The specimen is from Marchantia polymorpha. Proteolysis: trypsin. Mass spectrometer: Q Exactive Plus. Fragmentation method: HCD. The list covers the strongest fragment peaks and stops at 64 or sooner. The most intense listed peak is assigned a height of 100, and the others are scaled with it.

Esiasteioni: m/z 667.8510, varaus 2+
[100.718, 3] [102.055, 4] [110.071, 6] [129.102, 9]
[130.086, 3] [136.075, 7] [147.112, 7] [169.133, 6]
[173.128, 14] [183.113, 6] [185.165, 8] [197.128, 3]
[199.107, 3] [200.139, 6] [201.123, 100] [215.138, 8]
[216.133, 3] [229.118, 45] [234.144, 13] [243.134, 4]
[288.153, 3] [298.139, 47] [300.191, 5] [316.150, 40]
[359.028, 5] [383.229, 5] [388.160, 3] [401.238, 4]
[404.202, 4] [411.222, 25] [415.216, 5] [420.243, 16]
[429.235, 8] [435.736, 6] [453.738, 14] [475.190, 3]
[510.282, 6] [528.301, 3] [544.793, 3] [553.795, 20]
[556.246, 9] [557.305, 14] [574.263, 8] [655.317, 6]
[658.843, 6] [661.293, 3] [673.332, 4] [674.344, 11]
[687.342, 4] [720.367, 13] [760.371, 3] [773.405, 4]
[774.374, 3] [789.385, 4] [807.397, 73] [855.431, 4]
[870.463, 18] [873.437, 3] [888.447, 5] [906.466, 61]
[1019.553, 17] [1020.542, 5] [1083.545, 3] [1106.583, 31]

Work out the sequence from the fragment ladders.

Since the precursor at m/z 667.8510 has charge 2+, its neutral mass is 1333.687 Da.

y-ion ladder, read starting at the C-terminus, from H2O plus a proton (19.018):
y1 147.112: +128.094 = K
y2 234.144: +87.032 = S
y? 420.243: +186.099 = a mass that would fit W, or S + V
y? 557.305: +137.062 = H
y? 720.367: +163.062 = Y
y? 807.397: +87.030 = S
y? 906.466: +99.069 = V
y? 1019.553: +113.087 = L/I
y? 1106.583: +87.030 = S
MH+ - last y ion: 228.11 = a mass that would fit D + L/I, or E + V, or M + P

Reading the b ions from the N-terminus, with a proton (1.007) as the start:
b2 229.118: +228.111 = a mass that would fit D + L/I, or E + V, or M + P
b3 316.150: +87.032 = S
b4 429.235: +113.085 = L/I
b5 528.301: +99.066 = V

The steps fix (228.111 Da)SLVSYH(186.099 Da)SK, where a mass stands for residues that they leave open. L stands for leucine or isoleucine, which have the same mass.

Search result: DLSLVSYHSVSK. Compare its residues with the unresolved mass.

228.111 = DL (calculated 228.111)
186.099 = SV (calculated 186.100)
Calculated mass 1333.688 Da; observed 1333.687 Da.

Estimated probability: 0.99
Annotated peaks: Imm-H at 110.071, y1-H2O+ at 129.102, y1-NH3+ at 130.086, Imm-Y at 136.075, y1+ at 147.112, a2+ at 201.123, y2-H2O+ at 216.133, b2+ at 229.118, y2+ at 234.144, a3+ at 288.153, b3-H2O+ at 298.139, int SLV at 300.191, b3+ at 316.150, int SYH at 388.160, a4+ at 401.238, y7++ at 404.202, b4-H2O+ at 411.222, y4+ at 420.243, b4+ at 429.235, y8++ at 453.738, int SYHS at 475.190, y9++ at 510.282, b5+ at 528.301, y10-H2O++ at 544.793, y10++ at 553.795, y5+ at 557.305, parent-H2O++ at 658.843, y6+ at 720.367, y7-H2O+ at 789.385, y7+ at 807.397, y8+ at 906.466, y9+ at 1019.553, b10-H2O+ at 1083.545, y10+ at 1106.583